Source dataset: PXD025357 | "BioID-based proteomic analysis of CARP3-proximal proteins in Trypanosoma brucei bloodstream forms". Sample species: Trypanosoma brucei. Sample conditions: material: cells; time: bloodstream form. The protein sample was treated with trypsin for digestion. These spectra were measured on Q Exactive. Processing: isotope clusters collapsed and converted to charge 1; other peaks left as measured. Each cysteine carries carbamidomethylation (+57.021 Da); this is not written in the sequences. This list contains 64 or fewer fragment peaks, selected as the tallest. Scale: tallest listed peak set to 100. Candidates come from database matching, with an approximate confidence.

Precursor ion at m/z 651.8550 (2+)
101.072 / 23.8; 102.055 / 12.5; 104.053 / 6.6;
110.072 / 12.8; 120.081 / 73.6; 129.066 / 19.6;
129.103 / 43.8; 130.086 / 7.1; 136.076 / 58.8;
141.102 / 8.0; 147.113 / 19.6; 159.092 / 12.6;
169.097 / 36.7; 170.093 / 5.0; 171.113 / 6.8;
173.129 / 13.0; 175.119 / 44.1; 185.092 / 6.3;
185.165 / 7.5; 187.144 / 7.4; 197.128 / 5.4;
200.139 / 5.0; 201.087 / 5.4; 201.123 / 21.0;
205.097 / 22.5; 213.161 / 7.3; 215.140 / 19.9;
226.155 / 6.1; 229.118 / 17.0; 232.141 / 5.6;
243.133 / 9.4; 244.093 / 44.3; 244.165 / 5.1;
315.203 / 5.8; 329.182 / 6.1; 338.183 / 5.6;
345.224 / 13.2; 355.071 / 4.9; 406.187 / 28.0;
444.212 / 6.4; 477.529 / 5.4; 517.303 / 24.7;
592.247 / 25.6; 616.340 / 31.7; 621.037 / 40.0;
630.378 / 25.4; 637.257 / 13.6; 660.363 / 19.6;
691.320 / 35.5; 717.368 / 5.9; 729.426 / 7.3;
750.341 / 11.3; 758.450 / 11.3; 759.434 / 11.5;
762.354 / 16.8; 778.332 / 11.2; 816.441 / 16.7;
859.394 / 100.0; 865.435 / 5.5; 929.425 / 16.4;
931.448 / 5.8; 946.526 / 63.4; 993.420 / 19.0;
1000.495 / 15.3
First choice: GADLSTQLATIGR
Confidence in the match: near certain
Monoisotopic mass: 1301.6939 Da | Precursor error: +1.2 ppm | Matched intensity: 21% | Cleavages seen: 9 of 12 | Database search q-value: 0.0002
Identified fragments: 946.526: y9, 244.093: b3, 175.119: y1, 517.303: y5, 101.072: a2, 129.066: b2, 345.224: y3, 758.450: y7, 444.212: b5, 232.141: y2